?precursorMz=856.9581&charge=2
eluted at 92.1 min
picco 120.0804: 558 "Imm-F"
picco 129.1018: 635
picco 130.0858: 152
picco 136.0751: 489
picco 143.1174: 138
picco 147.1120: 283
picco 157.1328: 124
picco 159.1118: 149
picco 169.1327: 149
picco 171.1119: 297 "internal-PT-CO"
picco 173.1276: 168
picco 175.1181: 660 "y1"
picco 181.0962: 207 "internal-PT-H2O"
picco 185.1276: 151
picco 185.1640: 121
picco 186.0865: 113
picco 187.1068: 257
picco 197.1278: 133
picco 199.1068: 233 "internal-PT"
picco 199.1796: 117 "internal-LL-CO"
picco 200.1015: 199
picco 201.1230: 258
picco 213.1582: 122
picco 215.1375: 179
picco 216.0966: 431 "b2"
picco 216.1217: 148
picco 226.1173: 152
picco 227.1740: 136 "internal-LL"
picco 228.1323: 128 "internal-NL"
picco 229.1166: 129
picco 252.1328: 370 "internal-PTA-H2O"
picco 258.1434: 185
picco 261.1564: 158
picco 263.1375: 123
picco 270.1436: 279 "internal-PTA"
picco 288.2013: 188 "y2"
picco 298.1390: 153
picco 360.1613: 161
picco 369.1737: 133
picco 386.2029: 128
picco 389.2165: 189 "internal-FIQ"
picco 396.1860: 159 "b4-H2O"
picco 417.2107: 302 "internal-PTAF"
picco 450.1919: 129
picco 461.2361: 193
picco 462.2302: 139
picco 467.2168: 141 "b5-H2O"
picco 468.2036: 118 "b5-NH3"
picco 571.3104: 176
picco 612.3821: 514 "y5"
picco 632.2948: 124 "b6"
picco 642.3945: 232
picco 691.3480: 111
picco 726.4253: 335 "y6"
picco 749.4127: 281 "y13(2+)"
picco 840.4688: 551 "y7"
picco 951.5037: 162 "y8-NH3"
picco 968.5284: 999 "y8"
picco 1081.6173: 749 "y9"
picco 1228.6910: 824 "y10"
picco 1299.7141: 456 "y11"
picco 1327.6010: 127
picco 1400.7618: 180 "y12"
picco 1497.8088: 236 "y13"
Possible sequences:
1. TNPTAFIQNNPNLLR: 0.99
Chemical formula: C75H121N23O23; Calculated mass: 1711.9006 Da; Precursor mass error: +0.6 ppm

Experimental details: The enzyme used for digestion was trypsin. MS2 spectra: HCD, acquired on Q Exactive Plus.